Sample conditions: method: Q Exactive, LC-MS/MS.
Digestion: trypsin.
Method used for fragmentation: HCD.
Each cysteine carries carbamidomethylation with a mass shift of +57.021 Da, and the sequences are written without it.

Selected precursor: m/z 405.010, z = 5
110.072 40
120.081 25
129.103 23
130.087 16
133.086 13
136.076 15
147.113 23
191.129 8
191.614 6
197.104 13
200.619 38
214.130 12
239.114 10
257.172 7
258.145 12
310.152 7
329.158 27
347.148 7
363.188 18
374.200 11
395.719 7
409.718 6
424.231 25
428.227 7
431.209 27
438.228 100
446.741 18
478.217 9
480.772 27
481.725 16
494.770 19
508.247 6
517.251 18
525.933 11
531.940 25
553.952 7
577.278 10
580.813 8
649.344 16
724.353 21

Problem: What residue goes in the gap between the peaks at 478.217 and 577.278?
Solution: The spacing comes out at 99.061. That corresponds to valine (V), residue mass 99.068.

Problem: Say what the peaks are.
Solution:
147.113 y1 +K
363.188 y3 +SE
478.217 y4 +D
577.278 y5 +V
724.353 y6 +F
431.209 y7++ +H
517.251 y9++ +AT
531.940 y14+++
214.130 b2 +GR
329.158 b3 +D
428.227 b4 +V
374.200 b6++ +YR
409.718 b7++ +A
438.228 b8++ +G
494.770 b9++ +I
580.813 b11++ +AT
649.344 b12++ +H
129.103 y1-H2O
130.087 y1-NH3
258.145 y2-H2O
508.247 y9-H2O++
197.104 b2-NH3
239.114 internal-TH
310.152 internal-ATH
110.072 imm H
120.081 imm F
136.076 imm Y

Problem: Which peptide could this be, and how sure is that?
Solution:
1. GRDVYRAGIATHFVDSEK - 99%

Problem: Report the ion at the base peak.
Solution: m/z: 438.228 | Ion: b8++ | Description: the first 8 residues (GRDVYRAG), charge 2+